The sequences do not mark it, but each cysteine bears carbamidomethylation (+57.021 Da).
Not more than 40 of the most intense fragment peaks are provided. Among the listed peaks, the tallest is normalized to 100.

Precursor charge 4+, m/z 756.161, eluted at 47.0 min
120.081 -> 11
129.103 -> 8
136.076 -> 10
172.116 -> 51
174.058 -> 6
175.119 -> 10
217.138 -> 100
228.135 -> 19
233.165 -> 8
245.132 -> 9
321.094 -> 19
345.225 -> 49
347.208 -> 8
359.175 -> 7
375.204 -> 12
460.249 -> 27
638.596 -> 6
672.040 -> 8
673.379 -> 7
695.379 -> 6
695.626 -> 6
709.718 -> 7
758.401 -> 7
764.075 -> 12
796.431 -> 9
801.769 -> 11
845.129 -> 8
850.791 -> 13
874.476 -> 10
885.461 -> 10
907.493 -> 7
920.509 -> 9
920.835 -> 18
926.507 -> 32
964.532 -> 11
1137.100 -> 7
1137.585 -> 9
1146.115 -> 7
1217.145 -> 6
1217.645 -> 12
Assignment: MIGGLFIYNHKGEVLISRVYRDDIGR (90%)
Modified residues: none | Elemental formula: C136H217N39O37S | Source protein: AP-2 complex subunit mu (AP2M1, Q96CW1) | Protein positions: 1-26 | Protein's organism: Homo sapiens | Observed mass: 3020.615 Da | Residues the ladder does not order: M1-I2, N9-K11, G12-Y20, R21-D22, I24-G25
Peak identities:
immonium F: 120.081
immonium Y: 136.076
y1: 175.119
a2: 217.138
int IGG: 228.135
b2: 245.132
y3: 345.225
b4: 359.175
int GGLF: 375.204
y4: 460.249
y18^3+: 709.718
y19^3+: 764.075
y20^3+: 801.769
y21^3+: 850.791
y15^2+: 874.476
y23^3+: 907.493
y24^3+: 926.507
b20^2+: 1146.115

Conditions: Biological source: Homo sapiens. The digestion used trypsin. Fragmentation | HCD.